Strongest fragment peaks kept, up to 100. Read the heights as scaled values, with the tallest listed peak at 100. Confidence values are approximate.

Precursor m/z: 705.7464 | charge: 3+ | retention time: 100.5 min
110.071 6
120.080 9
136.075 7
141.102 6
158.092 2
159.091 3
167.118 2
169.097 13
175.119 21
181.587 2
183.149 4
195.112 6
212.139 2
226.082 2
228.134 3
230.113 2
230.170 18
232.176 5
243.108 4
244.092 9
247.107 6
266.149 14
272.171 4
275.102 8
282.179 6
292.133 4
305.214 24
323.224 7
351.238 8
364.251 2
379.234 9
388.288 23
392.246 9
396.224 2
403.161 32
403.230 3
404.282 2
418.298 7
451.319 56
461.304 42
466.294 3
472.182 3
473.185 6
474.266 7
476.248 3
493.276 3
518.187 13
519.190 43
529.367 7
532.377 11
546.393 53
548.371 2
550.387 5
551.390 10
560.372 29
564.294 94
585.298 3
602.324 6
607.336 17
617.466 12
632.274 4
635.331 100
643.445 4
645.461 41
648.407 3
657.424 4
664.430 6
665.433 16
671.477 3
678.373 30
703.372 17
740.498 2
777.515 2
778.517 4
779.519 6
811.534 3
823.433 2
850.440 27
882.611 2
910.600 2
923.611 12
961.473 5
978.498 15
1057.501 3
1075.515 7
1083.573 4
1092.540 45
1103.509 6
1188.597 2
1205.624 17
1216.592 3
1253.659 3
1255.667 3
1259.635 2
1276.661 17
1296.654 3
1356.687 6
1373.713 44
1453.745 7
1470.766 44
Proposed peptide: LK[+304.2071]VPPAINQFTQALDR (prob. 0.99)
Elemental formula: C90[13C]7H160N24[15N]2O26
Calculated mass: 2114.2173 Da
Bonds covered: 13 of 15
Protein match: Large ribosomal subunit protein eL8 (Rpl7a, P12970)
Measured neutral mass: 2114.217 Da
Fragment annotation: 175.119 [y1] | 403.230 [y3] | 474.266 [y4] | 602.324 [y5] | 703.372 [y6] | 850.440 [y7] | 978.498 [y8] | 1092.540 [y9] | 1205.624 [y10] | 1276.661 [y11] | 1373.713 [y12] | 1470.766 [y13] | 546.393 [b2] | 645.461 [b3] | 910.600 [b6] | 158.092 [y1-NH3] | 585.298 [y5-NH3] | 961.473 [y8-NH3] | 1075.515 [y9-NH3] | 1188.597 [y10-NH3] | 1259.635 [y11-NH3] | 1356.687 [y12-NH3] | 1453.745 [y13-NH3] | 529.367 [b2-NH3] | 617.466 [a3] | 882.611 [a6] | 266.149 [int(PPA)] | 282.179 [int(PAI)] | 379.234 [int(PPAI)] | 396.224 [int(PAIN)] | 493.276 [int(PPAIN)] | 120.080 [imm(F)] | 305.214 [whole tag]

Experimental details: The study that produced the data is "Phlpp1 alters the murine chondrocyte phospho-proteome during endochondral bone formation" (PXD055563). Origin (species): Mus musculus. Sample details: material: chondrocytes; extract: total protein (unenriched); fraction: 01. The peptides result from digestion with trypsin. The measurements were made on Orbitrap Fusion Lumos.